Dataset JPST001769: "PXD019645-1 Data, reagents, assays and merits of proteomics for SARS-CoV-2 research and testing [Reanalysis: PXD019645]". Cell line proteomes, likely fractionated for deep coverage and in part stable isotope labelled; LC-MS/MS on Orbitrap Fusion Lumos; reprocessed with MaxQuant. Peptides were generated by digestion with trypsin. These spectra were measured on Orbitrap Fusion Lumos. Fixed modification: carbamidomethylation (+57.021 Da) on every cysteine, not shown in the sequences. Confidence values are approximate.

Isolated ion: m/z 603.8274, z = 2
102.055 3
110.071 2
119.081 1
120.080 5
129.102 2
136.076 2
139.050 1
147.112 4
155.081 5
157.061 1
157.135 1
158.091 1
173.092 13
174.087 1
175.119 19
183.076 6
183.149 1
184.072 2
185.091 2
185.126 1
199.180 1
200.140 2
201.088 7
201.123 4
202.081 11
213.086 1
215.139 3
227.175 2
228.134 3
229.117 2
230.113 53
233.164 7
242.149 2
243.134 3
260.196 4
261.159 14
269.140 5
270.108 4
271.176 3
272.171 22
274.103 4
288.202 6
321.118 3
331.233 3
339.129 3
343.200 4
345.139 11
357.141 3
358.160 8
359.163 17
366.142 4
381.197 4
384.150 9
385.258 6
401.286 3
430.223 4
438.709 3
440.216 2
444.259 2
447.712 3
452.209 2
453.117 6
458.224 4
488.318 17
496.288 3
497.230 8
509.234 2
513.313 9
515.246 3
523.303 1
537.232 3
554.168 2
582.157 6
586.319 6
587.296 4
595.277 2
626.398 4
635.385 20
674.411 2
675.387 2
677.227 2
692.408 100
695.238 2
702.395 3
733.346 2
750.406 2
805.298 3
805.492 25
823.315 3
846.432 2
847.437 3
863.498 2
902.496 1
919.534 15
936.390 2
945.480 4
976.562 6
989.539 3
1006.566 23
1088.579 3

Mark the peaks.
102.06 is a1, 120.08 is immonium F, 158.09 is y1-NH3, 173.09 is a2, 174.09 is internal-SN-CO, 175.12 is y1, 183.08 is b2-H2O, 184.07 is internal-SN-H2O, 199.18 is internal-LL-CO, 200.14 is internal-NL-CO, 201.09 is b2, 201.12 is internal-SL, 202.08 is internal-SN, 227.18 is internal-LL, 228.13 is internal-NL, 270.11 is b3-H2O, 271.18 is y2-NH3, 288.20 is y2, 384.15 is b4-H2O, 401.29 is y3, 488.32 is y4, 497.23 is b5-H2O, 515.25 is b5, 635.39 is y5, 675.39 is y6-NH3, 692.41 is y6, 805.49 is y7, 919.53 is y8, 989.54 is y9-NH3, 1006.57 is y9

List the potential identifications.
1. EASNLGFSLLR (prob. 99%)

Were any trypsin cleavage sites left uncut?
No missed sites.

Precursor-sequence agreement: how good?
The calculated m/z is 603.8275, so the error is -0.2 ppm.

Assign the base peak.
For m/z 692.408, the assignment is y6: the last 6 residues (GFSLLR), charge 1+.

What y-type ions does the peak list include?
y1, y2, y3, y4, y5, y6, y7, y8 and y9.